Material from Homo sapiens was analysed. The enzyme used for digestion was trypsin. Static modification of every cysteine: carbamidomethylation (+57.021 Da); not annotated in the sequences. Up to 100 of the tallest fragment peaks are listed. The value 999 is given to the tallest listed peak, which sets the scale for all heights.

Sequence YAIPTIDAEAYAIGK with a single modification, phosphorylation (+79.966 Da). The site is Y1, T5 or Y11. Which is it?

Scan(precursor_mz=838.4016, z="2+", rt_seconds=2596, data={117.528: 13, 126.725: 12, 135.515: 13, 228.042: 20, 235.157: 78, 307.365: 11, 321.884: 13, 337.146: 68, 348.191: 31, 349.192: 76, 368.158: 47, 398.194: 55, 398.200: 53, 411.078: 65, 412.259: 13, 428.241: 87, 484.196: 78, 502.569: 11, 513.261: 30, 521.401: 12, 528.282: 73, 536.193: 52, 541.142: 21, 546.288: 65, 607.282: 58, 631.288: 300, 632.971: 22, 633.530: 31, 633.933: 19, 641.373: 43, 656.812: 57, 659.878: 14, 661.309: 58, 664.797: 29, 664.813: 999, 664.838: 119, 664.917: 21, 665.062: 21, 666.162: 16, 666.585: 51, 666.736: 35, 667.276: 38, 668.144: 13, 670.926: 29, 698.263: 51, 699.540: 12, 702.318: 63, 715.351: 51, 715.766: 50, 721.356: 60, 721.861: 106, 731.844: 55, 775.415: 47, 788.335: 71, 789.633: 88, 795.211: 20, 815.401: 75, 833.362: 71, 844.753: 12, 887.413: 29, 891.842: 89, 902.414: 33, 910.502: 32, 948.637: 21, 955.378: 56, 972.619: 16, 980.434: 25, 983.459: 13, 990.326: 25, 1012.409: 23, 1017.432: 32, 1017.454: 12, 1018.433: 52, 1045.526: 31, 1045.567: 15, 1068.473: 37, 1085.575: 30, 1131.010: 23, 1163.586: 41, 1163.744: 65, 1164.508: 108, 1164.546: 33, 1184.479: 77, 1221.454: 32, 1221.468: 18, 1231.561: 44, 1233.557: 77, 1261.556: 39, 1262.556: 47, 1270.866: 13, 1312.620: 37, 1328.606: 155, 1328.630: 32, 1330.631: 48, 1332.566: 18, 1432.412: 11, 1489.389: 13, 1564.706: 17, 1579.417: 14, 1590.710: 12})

For b5 at 546.288, y5 at 631.288 and y6 at 702.318, Y11 gives a match and placement on T5 gives none. Supporting ion data: y5 at 631.288, y12++ at 664.813 and y12 at 1328.606. Fit: Y11, not Y1. YAIPTIDAEAY[Phospho]AIGK, modified at Y11.

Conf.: very strong, 99%
Peak labels:
664.813: y12++
631.288: y5
1328.606: y12
721.861: y13++ M+1
528.282: b5-H2O
546.288: b5
702.318: y6
721.356: y13++
607.282: y11-H2O++
1231.561: y11
641.373: b6-H2O
902.414: y8
1017.432: y9
1045.526: b10
348.191: b3